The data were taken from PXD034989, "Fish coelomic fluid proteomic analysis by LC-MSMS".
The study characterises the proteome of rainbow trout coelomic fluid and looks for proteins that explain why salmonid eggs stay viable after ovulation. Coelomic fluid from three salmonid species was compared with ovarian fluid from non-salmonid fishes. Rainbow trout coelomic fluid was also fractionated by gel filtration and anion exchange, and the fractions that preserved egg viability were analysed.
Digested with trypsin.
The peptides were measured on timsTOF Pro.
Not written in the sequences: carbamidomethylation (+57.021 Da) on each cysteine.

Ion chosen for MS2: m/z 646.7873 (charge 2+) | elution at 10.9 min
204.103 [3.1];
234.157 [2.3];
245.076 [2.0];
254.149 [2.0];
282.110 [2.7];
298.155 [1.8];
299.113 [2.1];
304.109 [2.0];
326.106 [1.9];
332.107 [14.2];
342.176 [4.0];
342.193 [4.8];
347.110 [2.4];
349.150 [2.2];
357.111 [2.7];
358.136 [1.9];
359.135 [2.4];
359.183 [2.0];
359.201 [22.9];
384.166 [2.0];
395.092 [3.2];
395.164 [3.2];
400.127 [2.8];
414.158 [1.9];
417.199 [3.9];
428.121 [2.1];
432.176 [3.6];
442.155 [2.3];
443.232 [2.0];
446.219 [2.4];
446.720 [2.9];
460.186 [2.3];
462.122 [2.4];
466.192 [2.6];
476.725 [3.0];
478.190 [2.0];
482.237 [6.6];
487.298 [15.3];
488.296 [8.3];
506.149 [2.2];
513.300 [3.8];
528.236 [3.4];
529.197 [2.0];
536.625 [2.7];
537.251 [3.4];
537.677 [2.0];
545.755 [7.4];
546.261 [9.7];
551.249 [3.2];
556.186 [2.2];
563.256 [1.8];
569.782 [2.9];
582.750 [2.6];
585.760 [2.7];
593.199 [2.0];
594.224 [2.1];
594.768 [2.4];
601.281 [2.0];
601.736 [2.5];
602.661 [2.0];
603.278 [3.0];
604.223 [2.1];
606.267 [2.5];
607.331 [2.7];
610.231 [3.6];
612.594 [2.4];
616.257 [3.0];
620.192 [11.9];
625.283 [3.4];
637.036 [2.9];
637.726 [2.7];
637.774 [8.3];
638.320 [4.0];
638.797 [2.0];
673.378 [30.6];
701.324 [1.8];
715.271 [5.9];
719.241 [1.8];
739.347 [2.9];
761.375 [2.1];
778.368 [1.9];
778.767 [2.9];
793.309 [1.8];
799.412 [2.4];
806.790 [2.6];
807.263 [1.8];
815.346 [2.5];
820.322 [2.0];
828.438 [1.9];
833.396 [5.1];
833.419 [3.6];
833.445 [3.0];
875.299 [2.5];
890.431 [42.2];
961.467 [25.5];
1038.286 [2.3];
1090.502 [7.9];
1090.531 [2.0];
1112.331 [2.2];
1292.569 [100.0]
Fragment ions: parent 1292.569 | y7 890.431 | y5 673.378 | y8 961.467 | y3 359.201 | y4 487.298 | b3 332.107 | b6 620.192 | y9++ isotope 546.261 | parent-H2O++ 637.774 | y9 1090.502 | y9++ 545.755 | y3-NH3 342.176 | y6 833.419 | y9-NH3++ 537.251 | y10++ 603.278 | y10-NH3++ 594.768 | b5-H2O 442.155 | a3 304.109
Proposed sequence: SDEAGCWKPSR
Match confidence: high
Modifications: only the fixed ones | Chemical formula: C53H81N17O19S | Precursor mass error: -1.2 ppm | Intensity explained: 59% | Measured neutral mass: 1291.560 Da | Residues whose order the peaks leave open: P9-R11